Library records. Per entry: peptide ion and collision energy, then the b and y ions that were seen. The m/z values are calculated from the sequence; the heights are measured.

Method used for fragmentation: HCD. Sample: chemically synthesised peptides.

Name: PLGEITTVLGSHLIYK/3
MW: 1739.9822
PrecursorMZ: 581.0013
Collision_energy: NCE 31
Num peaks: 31
147.113 16 y1
211.144 27 b2
268.166 7 b3
310.176 28 y2
337.205 4 y5^2
380.721 3 y6^2
397.208 31 b4
409.232 13 y7^2
423.260 11 y3
465.774 26 y8^2
510.292 21 b5
515.308 6 y9^2
536.344 11 y4
565.832 4 y10^2
603.330 14 b12^2
611.340 10 b6
616.356 11 y11^2
659.872 12 b13^2
672.898 5 y12^2
673.403 14 y5
712.388 21 b7
716.414 2 b14^2
760.435 16 y6
765.930 23 y14^2
811.456 9 b8
817.457 100 y7
822.472 11 y15^2
930.541 78 y8
1029.609 20 y9
1130.657 15 y10
1231.704 15 y11

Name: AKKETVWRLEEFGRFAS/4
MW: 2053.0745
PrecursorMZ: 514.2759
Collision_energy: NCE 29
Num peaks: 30
106.050 23 y1
177.087 2 y2
200.139 8 b2
279.666 2 b5^2
329.200 12 b6^2
333.863 2 b8^3
342.677 10 y6^2
414.572 10 b10^3
457.277 6 b4
457.586 15 b11^3
480.257 4 y4
500.290 4 b8^2
537.278 52 y5
556.832 2 b9^2
558.325 6 b5
577.649 8 b14^3
606.312 8 y10^2
618.988 12 y15^3
621.354 23 b10^2
626.672 12 b15^3
650.351 38 b16^3
657.393 4 b6
661.686 10 y16^3
684.346 21 y6
685.875 50 b11^2
699.352 100 y11^2
748.886 12 y12^2
799.410 4 y13^2
813.389 4 y7
863.931 2 y14^2

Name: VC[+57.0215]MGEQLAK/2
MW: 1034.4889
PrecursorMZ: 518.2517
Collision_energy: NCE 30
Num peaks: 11
147.113 6 y1
218.150 8 y2
260.106 46 b2
331.234 6 y3
391.147 1 b3
459.293 7 y4
468.717 27 y8^2
588.335 3 y5
645.357 53 y6
776.397 100 y7
936.428 35 y8

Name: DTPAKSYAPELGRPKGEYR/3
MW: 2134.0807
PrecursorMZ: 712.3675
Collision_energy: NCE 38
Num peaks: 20
175.119 23 y1
217.082 4 b2
338.182 47 y2
385.172 2 b4
481.762 1 y8^2
524.246 3 y4
538.304 14 y9^2
600.299 1 b6
602.825 1 y10^2
651.352 31 y11^2
652.341 2 y5
686.870 23 y12^2
749.394 18 y6
768.402 34 y13^2
811.918 100 y14^2
875.965 32 y15^2
911.484 29 y16^2
960.010 14 y17^2
962.517 1 y8
1301.696 1 y11

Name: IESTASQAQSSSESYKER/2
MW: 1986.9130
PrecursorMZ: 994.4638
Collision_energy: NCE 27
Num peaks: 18
175.119 29 y1
243.134 14 b2
304.162 14 y2
432.257 14 y3
682.352 14 y5
743.842 29 y13^2
779.361 29 y14^2
788.378 29 b8
873.400 57 y16^2
898.427 29 y7
937.922 14 y17^2
985.458 100 y8
1072.491 86 y9
1200.549 71 y10
1271.586 57 y11
1399.645 43 y12
1486.677 43 y13
1557.714 14 y14